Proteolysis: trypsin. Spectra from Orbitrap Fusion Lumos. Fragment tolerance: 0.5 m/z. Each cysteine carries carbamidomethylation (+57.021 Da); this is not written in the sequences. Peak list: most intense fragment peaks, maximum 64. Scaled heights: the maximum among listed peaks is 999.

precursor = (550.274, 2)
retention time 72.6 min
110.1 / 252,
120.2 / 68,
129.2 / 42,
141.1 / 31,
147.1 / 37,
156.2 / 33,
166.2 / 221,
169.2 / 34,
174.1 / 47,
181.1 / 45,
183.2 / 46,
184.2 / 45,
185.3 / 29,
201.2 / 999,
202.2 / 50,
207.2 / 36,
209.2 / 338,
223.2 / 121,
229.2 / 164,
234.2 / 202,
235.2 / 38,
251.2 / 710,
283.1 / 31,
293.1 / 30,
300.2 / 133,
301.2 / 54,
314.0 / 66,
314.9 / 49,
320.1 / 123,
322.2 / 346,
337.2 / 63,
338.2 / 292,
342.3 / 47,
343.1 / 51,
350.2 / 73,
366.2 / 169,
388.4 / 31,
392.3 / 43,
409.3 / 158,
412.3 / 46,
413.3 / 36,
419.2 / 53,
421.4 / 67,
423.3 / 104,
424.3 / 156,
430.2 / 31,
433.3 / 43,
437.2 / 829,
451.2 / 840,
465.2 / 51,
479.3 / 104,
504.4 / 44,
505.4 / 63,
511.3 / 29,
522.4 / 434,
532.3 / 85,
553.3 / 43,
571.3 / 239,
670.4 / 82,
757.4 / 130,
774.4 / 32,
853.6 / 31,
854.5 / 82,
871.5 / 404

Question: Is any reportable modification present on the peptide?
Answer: Affirmative: oxidation to kynurenine on W8.

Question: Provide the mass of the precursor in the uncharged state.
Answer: 1098.533 Da, calculated as (m/z − 1.00728) × 2.

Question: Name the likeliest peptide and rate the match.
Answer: DINSVFSW[+3.9949]K
Confidence in the match: 0.90

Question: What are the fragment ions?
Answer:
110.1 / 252 none,
120.2 / 68 imm F,
129.2 / 42 y1-18,
141.1 / 31 none,
147.1 / 37 y1,
156.2 / 33 none,
166.2 / 221 none,
169.2 / 34 none,
174.1 / 47 none,
181.1 / 45 none,
183.2 / 46 none,
184.2 / 45 none,
185.3 / 29 none,
201.2 / 999 a2,
202.2 / 50 none,
207.2 / 36 none,
209.2 / 338 none,
223.2 / 121 none,
229.2 / 164 b2,
234.2 / 202 none,
235.2 / 38 none,
251.2 / 710 none,
283.1 / 31 none,
293.1 / 30 none,
300.2 / 133 none,
301.2 / 54 none,
314.0 / 66 none,
314.9 / 49 none,
320.1 / 123 y2-17,
322.2 / 346 none,
337.2 / 63 y2,
338.2 / 292 none,
342.3 / 47 none,
343.1 / 51 b3,
350.2 / 73 none,
366.2 / 169 none,
388.4 / 31 none,
392.3 / 43 none,
409.3 / 158 none,
412.3 / 46 b4-18,
413.3 / 36 none,
419.2 / 53 none,
421.4 / 67 none,
423.3 / 104 none,
424.3 / 156 y3,
430.2 / 31 b4,
433.3 / 43 none,
437.2 / 829 none,
451.2 / 840 none,
465.2 / 51 none,
479.3 / 104 none,
504.4 / 44 none,
505.4 / 63 none,
511.3 / 29 b5-18,
522.4 / 434 none,
532.3 / 85 none,
553.3 / 43 y4-18,
571.3 / 239 y4,
670.4 / 82 y5,
757.4 / 130 y6,
774.4 / 32 none,
853.6 / 31 none,
854.5 / 82 y7-17,
871.5 / 404 y7

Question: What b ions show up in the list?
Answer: b2, b3 and b4.